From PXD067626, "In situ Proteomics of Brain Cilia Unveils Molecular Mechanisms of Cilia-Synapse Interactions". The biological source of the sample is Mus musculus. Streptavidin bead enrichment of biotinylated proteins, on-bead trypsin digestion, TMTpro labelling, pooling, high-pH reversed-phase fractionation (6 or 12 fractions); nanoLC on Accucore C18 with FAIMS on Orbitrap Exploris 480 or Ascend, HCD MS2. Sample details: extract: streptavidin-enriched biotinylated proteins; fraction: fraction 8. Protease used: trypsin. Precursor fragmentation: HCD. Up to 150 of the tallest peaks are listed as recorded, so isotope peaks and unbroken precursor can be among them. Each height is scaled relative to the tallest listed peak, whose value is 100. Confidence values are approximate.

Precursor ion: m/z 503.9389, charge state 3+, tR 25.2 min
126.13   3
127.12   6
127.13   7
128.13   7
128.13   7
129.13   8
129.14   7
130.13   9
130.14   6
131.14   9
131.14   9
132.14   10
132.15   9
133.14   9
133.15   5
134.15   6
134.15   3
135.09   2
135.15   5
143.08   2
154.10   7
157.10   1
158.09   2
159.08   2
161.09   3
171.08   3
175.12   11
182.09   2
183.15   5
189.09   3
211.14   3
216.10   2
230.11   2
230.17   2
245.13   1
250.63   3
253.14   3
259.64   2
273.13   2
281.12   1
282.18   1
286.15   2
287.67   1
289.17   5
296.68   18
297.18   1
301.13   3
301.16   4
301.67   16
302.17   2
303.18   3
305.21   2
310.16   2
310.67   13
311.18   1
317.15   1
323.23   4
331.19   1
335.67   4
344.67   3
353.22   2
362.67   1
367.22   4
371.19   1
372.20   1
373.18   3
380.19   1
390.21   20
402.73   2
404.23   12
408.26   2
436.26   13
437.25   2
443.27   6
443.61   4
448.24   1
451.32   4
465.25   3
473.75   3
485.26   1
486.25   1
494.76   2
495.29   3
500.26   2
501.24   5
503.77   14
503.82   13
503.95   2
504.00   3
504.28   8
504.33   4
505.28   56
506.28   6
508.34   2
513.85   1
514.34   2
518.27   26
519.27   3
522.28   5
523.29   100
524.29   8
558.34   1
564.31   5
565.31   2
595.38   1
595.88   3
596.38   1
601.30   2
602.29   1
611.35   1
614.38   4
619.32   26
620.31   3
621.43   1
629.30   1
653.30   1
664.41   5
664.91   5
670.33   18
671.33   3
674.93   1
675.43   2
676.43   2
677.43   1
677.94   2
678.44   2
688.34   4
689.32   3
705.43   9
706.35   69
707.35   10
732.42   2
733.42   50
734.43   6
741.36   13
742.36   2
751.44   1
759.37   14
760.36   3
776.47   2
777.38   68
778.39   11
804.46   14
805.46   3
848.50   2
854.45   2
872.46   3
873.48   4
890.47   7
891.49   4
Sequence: (tmtpro)-MSPLASTQSQR [99%]
Mods: a TMTpro tag on the N-terminus
Molecular formula: C56[13C]7H109N17[15N]2O21S
Mass error: +0.5 ppm
From protein: Endonuclease domain-containing 1 protein (Endod1, Q8C522)
Protein positions: 302-312
Taxon: Mus musculus
Neutral mass: 1508.795 Da
Annotation:
126.13 → tag reporter
127.12 → tag reporter
127.13 → tag reporter
128.13 → tag reporter
128.13 → tag reporter
129.13 → tag reporter
129.14 → tag reporter
130.13 → tag reporter
130.14 → tag reporter
131.14 → tag reporter
131.14 → tag reporter
132.14 → tag reporter
132.15 → tag reporter
133.14 → tag reporter
133.15 → tag reporter
134.15 → tag reporter
134.15 → tag reporter
135.15 → tag reporter
158.09 → y1-NH3
159.08 → AS internal
161.09 → ST-CO internal
171.08 → ST-H2O internal
175.12 → y1
183.15 → PL-CO internal
189.09 → ST internal
211.14 → PL internal
216.10 → QS internal
230.11 → TQ internal
250.63 → y4-H2O++
259.64 → y4++
282.18 → PLA internal
286.15 → y2-NH3
301.16 → y5-H2O++
303.18 → y2
305.21 → tag ion
310.16 → y5++
317.15 → STQ internal
344.67 → y6-H2O++
372.20 → y3-H2O
373.18 → y3-NH3
380.19 → y7-H2O++
390.21 → y3
408.26 → a1
436.26 → b1
485.26 → y9-H2O++
495.29 → a2
500.26 → y4-H2O
501.24 → y4-NH3
518.27 → y4
519.27 → y4 13C
523.29 → b2
524.29 → b2 13C
601.30 → y5-H2O
602.29 → y5-NH3
619.32 → y5
620.31 → y5 13C
688.34 → y6-H2O
689.32 → y6-NH3
705.43 → a4
706.35 → y6
707.35 → y6 13C
733.42 → b4
734.43 → b4 13C
759.37 → y7-H2O
760.36 → y7-NH3
776.47 → a5
777.38 → y7
778.39 → y7 13C
804.46 → b5
805.46 → b5 13C
872.46 → y8-H2O
873.48 → b6-H2O
890.47 → y8
891.49 → b6